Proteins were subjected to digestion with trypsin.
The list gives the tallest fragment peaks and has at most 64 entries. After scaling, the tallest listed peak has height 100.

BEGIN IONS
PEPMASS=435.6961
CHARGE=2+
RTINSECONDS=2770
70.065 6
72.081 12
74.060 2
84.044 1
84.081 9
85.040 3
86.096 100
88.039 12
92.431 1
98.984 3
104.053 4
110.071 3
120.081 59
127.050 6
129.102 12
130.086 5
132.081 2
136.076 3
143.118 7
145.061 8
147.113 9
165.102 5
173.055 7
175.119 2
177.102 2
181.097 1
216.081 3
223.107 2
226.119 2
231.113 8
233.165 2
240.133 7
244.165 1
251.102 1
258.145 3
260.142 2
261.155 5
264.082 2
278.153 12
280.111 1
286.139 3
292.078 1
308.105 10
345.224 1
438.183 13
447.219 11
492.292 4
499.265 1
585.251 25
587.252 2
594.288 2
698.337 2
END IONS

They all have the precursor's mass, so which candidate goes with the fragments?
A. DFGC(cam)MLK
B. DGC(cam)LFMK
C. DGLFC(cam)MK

C
Counting the matched b and y ions gives 1 for A, 4 for B and 7 for C.

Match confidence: very high, 99%
Annotation: 86.096 = immonium L/I, 120.081 = immonium F, 585.251 = y4, 438.183 = y3, 278.153 = y2, 129.102 = y1-H2O, 88.039 = a1, 308.105 = FC(cam) internal, 147.113 = y1, 84.081 = immonium K-NH3, 145.061 = a2, 173.055 = b2, 130.086 = y1-NH3, 104.053 = immonium M, 286.139 = b3, 258.145 = a3, 260.142 = y2-H2O, 698.337 = y5, 264.082 = C(cam)M-CO internal, 292.078 = C(cam)M internal, 280.111 = FC(cam)-CO internal